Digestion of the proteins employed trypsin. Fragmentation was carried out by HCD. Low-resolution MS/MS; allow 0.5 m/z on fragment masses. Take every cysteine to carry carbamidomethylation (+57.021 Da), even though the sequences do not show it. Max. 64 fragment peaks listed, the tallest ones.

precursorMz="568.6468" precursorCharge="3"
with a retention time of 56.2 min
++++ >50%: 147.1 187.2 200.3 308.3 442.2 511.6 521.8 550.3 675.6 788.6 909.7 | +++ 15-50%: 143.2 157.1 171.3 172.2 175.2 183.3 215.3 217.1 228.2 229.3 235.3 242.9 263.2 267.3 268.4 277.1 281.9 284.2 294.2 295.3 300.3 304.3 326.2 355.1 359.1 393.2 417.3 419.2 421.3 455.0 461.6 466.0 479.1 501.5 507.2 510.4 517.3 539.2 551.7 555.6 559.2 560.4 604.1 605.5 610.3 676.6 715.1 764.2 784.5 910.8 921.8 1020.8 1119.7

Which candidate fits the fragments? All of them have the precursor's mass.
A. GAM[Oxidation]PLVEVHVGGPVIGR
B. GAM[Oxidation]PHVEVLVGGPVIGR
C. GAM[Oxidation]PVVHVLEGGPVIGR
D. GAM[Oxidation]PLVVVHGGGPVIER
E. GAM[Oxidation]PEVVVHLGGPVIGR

D, peptide GAM[Oxidation]PLVVVHGGGPVIER. The number of matched b and y ions is 6 for A, 5 for B, 6 for C, 15 for D and 3 for E.

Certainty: high
Fragment annotation: 175.2 [y1+] | 304.3 [y2+] | 417.3 [y3+] | 784.5 [y8+] | 393.2 [y8++] | 461.6 [y9++] | 1020.8 [y10+] | 1119.7 [y11+] | 610.3 [y12++] | 715.1 [y14++] | 788.6 [y15++] | 157.1 [y1-H2O+] | 355.1 [b4-H2O+]